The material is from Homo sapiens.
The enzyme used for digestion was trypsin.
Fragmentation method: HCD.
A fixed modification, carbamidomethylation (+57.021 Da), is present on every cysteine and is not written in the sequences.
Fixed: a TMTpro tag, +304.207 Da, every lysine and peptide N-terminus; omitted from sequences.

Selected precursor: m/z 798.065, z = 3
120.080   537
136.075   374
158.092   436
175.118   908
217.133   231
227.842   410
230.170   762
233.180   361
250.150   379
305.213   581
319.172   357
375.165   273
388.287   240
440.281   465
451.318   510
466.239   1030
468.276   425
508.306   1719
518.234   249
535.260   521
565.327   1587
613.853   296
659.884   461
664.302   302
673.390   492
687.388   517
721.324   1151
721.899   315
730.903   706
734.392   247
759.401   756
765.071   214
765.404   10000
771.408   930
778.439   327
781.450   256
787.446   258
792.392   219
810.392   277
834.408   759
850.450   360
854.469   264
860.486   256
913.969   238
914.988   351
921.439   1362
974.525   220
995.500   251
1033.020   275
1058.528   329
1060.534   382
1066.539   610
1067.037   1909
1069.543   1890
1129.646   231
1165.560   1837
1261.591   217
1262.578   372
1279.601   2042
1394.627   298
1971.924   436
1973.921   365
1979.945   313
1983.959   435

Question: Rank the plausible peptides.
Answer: YKDNPFSLGES[Phospho]FGSR
Confidence: confident, 99%
Competing matches: none

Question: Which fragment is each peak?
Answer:
| m/z | ion |
|---|---|
| 175.118 | y1 |
| 319.172 | y3 |
| 466.239 | y4 |
| 468.276 | b1 |
| 508.306 | b3 2+ |
| 1129.646 | b4 |
| 565.327 | b4 2+ |
| 613.853 | b5 2+ |
| 687.388 | b6 2+ |
| 730.903 | b7 2+ |
| 787.446 | b8 2+ |
| 158.092 | y1-NH3 |
| 535.260 | y5-H3PO4 |
| 664.302 | y6-H3PO4 |
| 721.324 | y7-H3PO4 |
| 834.408 | y8-H3PO4 |
| 921.439 | y9-H3PO4 |
| 1165.560 | y11-H3PO4 |
| 1279.601 | y12-H3PO4 |
| 1394.627 | y13-H3PO4 |
| 913.969 | y14-H3PO4 2+ |
| 721.899 | b7-H2O 2+ |
| 778.439 | b8-H2O 2+ |
| 914.988 | b11-H3PO4 2+ |
| 440.281 | a1 |
| 765.404 | p-H3PO4 3+ |
| 792.392 | p-NH3 3+ |
| 120.080 | Imm-F |
| 136.075 | Imm-Y |
| 305.213 | cleaved tag |

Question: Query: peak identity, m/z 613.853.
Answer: The m/z 613.853 peak is b5 2+, meaning the first 5 residues (YKDNP), charge 2+.

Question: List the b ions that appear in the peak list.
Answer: b1, b3, b4, b5, b6, b7 and b8.

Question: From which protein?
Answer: ADP-ribosylation factor GTPase-activating protein 2 (ARFGAP2, Q8N6H7), residues 358 to 372.

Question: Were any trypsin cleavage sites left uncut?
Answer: Yes, 1; the enzyme did not cut after K2.